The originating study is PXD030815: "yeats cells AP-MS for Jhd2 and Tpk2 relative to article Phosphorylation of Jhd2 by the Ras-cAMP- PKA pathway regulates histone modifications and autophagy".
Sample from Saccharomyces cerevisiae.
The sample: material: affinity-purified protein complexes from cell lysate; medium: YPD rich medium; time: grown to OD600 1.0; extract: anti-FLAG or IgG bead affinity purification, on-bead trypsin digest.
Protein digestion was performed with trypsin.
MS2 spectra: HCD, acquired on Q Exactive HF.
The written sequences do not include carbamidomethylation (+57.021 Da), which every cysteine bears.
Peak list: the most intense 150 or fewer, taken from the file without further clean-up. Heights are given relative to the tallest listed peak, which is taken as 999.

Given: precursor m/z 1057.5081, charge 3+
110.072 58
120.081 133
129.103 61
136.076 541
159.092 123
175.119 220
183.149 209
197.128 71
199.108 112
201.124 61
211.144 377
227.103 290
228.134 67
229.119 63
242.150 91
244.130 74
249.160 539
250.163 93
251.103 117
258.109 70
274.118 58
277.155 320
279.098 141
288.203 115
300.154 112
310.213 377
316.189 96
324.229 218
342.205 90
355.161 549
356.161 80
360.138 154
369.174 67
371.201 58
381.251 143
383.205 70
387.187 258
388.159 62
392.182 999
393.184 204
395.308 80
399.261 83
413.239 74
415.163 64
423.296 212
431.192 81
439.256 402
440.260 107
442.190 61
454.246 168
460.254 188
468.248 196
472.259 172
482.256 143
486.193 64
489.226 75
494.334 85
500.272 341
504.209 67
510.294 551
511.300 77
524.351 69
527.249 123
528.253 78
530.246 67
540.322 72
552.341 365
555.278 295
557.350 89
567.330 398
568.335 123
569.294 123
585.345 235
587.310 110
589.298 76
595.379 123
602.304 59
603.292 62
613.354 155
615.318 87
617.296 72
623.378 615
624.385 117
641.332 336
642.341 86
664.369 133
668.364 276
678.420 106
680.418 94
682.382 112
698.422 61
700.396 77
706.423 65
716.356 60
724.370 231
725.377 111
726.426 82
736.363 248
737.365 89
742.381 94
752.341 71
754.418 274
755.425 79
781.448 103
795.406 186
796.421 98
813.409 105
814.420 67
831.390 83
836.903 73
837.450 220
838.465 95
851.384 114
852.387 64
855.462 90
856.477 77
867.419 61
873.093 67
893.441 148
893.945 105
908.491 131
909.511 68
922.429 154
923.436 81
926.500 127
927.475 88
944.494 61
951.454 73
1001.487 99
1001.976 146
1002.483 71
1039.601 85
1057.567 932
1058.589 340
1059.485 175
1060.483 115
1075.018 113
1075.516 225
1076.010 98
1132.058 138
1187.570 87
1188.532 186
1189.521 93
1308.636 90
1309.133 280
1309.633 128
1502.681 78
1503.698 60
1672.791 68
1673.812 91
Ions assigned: 175.119 y1 +R, 460.254 y4 +GVE, 589.298 y5 +E, 736.363 y6 +F, 851.384 y7 +D, 922.429 y8 +A, 1059.485 y9 +H, 530.246 y9^2+, 1188.532 y10 +E, 1502.681 y13 +NSI, 1672.791 y15 +GI, 836.903 y15^2+, 893.441 y16^2+ +L, 1001.487 y18^2+ +TD, 1075.018 y19^2+ +F, 1308.636 y23^2+, 277.155 b2 +IY, 392.182 b3 +D, 249.160 a2, 355.161 internal PEQ, 387.187 internal TDLG, 468.248 internal PEQL, 615.318 internal PEQLF, 110.072 H immonium, 120.081 F immonium, 136.076 Y immonium, 250.163 a2 isotope, 356.161 internal PEQ isotope, 393.184 b3 isotope, 737.365 y6 isotope, 852.387 y7 isotope, 893.945 y16^2+ isotope, 923.436 y8 isotope, 1060.483 y9 isotope, 1075.516 y19^2+ isotope, 1076.010 y19^2+ 2nd isotope
Match: IYDYPEQLFTDLGINSIEHADFEGVER (prob. 99%)
Mods: none | Cleavages seen: 16 of 26 | Organism: Saccharomyces cerevisiae | Cleavage: one end was not made by the enzyme